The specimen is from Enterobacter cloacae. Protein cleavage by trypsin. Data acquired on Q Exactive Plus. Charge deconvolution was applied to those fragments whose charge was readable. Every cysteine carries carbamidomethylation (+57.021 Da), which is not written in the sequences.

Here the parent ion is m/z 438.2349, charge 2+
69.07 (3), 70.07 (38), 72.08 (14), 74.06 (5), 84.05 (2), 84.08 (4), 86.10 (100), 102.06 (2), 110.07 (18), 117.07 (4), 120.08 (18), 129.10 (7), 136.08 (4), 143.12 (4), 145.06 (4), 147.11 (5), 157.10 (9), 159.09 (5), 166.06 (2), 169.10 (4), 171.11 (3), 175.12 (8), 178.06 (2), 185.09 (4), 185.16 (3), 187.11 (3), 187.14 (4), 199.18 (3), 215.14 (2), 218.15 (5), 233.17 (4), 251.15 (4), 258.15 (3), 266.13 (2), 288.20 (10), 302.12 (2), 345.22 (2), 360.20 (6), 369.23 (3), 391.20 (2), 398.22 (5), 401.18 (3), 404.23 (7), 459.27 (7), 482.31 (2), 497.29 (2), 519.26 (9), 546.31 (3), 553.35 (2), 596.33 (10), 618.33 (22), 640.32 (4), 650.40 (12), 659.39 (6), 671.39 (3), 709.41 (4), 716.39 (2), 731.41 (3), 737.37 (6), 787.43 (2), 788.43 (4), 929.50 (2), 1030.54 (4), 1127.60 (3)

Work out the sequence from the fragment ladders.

In neutral form, the 2+ precursor at m/z 438.2349 has a mass of 874.455 Da.

From the C-terminus, the y series, with water plus one proton (19.018) as its origin:
y1 147.11: +128.09 = K
y2 218.15: +71.04 = A
y3 404.23: +186.08 = W
y4 519.26: +115.03 = D
y5 618.33: +99.07 = V
y6 731.41: +113.08 = L/I
y7 788.43: +57.02 = G
Subtracting the last y ion from MH+: 87.03 = S

Start at 1.007 (a proton) and follow the b series from the N-terminus:
b2 145.06: +144.05 = a mass that would fit G + S
b3 258.15: +113.09 = L/I

Peptide matched to the spectrum: SGIVDWAK, computed mass 874.455 Da. Caveat: nothing in these steps tells L from I.

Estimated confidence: very high, 99%
Fragment matches: 72.08 (immonium V) | 84.08 (immonium K-NH3) | 86.10 (immonium L/I) | 117.07 (a2+) | 129.10 (y1-H2O+) | 143.12 (int. GI-CO) | 145.06 (b2+) | 147.11 (y1+) | 159.09 (immonium W) | 171.11 (int. GI) | 218.15 (y2+) | 258.15 (b3+) | 401.18 (int. VDW) | 404.23 (y3+) | 519.26 (y4+) | 618.33 (y5+) | 731.41 (y6+) | 788.43 (y7+)